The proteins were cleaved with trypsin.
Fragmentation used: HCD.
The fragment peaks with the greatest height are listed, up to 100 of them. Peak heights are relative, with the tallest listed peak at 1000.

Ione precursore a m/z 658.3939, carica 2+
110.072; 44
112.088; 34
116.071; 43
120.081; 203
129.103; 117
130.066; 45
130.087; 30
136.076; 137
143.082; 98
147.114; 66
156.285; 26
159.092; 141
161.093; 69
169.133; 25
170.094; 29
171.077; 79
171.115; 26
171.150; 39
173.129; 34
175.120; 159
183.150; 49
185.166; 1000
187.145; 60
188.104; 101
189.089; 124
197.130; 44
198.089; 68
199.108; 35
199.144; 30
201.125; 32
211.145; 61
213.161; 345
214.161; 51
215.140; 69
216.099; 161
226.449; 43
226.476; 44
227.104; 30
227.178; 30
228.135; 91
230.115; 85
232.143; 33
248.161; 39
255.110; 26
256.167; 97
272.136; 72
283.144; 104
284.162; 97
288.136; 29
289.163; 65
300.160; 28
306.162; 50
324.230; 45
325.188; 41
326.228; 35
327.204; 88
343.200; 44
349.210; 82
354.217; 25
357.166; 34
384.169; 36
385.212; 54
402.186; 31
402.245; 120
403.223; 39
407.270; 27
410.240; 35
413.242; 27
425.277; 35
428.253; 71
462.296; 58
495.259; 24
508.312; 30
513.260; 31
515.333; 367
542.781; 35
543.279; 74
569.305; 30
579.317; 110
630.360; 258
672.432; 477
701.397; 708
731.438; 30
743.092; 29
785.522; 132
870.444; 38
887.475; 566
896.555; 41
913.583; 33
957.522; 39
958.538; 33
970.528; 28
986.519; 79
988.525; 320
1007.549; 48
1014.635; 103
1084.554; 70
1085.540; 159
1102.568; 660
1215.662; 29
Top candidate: STLTQIPLLTTK
Chance of being right: 0.99
Runners-up: nothing close
Modifications: none | Monoisotopic mass: 1314.7759 Da | Intensity explained: 16% | Precursor neutral mass: 1314.773 Da
Marked peaks: 147.11 y1; 248.16 y2; 349.21 y3; 462.30 y4; 672.43 y6; 785.52 y7; 913.58 y8; 1014.64 y9; 189.09 b2; 403.22 b4; 129.10 y1-H2O; 130.09 y1-NH3; 896.56 y8-NH3; 171.08 b2-H2O; 284.16 b3-H2O; 385.21 b4-H2O; 513.26 b5-H2O; 161.09 a2
Likely co-fragmented peptide: VINTWADIINR [z=2] - 175.12 y1; 213.16 b2; 289.16 y2; 327.20 b3; 428.25 b4; 515.33 y4; 630.36 y5; 701.40 y6; 887.48 y7; 988.53 y8; 1102.57 y9; 1215.66 y10